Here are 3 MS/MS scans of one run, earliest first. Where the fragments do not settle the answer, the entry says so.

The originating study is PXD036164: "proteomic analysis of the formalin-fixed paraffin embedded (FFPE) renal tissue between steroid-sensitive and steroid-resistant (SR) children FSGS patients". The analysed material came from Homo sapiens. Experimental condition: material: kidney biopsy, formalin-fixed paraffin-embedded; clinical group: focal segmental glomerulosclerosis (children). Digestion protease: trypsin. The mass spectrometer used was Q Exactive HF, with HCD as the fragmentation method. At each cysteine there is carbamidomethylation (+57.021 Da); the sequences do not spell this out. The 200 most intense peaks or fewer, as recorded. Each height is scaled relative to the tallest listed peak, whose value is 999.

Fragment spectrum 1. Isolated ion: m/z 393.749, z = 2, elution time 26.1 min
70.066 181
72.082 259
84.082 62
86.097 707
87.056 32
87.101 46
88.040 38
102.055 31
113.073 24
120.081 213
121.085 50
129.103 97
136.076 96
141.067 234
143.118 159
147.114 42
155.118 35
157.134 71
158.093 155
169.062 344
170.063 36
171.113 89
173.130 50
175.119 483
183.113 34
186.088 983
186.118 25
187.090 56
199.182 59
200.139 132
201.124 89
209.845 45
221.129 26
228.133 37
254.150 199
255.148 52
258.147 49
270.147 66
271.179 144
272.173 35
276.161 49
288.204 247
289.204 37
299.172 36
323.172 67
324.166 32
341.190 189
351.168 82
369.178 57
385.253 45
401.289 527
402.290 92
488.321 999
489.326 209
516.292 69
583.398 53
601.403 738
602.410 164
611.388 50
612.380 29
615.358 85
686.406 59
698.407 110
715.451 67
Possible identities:
1. ANLSLLR [90%]
PTMs: none; Molecular formula: C34H63N11O10; Protein's organism: Homo sapiens; Order not fixed by the main ion series: none
Marked peaks: 488.321 [y4], 186.088 [b2], 601.403 [y5], 86.097 [immonium L/I], 401.289 [y3], 175.119 [y1], 169.062 [b2-NH3], 288.204 [y2], 489.326 [y4 M+1], 602.410 [y5 M+1], 158.093 [a2], 271.179 [a3], 200.139 [int. NL-CO], 402.290 [y3 M+1], 201.124 [int. LS], 715.451 [y6], 369.178 [b4-NH3], 187.090 [b2 M+1], 583.398 [y5-H2O], 173.130 [int. LS-CO], 87.101 [immonium L/I M+1], 228.133 [int. NL], 299.172 [b3], 170.063 [b2-NH3 M+1], 183.113 [int. LS-H2O], 87.056 [immonium N], 612.380 [b6]

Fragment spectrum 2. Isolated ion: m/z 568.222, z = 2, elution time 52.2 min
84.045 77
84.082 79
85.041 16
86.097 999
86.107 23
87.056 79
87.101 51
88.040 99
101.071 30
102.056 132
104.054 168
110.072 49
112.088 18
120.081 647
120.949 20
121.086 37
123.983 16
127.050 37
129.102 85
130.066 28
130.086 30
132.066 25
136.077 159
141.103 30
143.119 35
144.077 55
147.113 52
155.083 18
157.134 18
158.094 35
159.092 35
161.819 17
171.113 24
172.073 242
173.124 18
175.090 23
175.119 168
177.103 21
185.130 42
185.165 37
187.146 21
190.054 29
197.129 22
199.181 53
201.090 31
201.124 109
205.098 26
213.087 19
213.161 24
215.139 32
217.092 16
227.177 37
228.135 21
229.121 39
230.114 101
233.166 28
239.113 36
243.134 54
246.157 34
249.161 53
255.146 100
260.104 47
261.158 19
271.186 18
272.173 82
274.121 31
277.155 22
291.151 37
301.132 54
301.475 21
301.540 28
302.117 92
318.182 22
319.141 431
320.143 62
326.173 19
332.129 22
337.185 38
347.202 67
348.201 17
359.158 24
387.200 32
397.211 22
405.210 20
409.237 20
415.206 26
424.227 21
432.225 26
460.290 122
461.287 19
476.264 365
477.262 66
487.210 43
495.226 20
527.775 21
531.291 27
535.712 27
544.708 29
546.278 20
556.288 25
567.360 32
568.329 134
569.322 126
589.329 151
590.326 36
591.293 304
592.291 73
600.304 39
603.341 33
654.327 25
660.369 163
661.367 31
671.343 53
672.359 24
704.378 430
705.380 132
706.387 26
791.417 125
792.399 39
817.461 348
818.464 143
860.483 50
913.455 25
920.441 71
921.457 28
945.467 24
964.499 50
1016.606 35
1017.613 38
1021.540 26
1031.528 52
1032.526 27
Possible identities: unknown

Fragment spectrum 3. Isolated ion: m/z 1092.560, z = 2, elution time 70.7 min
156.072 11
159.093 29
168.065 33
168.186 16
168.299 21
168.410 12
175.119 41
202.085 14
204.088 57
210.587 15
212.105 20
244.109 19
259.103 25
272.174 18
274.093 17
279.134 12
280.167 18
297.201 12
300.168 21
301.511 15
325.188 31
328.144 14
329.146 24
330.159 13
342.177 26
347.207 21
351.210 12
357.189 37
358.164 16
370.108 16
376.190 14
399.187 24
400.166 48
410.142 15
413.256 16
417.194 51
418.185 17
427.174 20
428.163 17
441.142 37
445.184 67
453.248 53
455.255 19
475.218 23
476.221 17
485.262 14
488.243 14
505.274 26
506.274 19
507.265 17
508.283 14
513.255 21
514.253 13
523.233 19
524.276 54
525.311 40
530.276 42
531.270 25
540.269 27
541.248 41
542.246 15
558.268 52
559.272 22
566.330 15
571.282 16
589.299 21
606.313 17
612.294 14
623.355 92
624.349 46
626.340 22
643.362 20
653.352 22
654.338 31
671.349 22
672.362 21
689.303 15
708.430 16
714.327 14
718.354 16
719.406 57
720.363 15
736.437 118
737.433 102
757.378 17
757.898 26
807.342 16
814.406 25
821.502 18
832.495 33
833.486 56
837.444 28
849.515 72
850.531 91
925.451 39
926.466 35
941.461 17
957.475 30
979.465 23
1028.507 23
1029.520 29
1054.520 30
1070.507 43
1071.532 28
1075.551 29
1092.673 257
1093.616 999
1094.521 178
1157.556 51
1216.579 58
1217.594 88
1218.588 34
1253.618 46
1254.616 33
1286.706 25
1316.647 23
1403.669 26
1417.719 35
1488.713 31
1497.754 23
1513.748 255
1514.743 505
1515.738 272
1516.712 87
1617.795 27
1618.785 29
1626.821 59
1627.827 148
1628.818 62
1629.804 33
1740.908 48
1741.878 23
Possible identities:
1. SNGWILPTVYQGMYNAITR [90%]
PTMs: none; Molecular formula: C99H150N26O28S; Protein's organism: Homo sapiens; Order not fixed by the main ion series: S1-N2, P7-V9, Y10-Q11, M13-T18
Marked peaks: 1513.748 [y13], 445.184 [b4], 1626.821 [y14], 1216.579 [y10], 558.268 [b5], 175.119 [y1], 541.248 [b5-NH3], 925.451 [y8], 159.093 [immonium W], 259.103 [b3], 1316.647 [b12], 671.349 [b6], 653.352 [b6-H2O], 559.272 [b5 M+1], 427.174 [b4-H2O], 428.163 [b4-NH3], 757.378 [y13++], 720.363 [y6-NH3], 542.246 [b5-NH3 M+1], 202.085 [b2]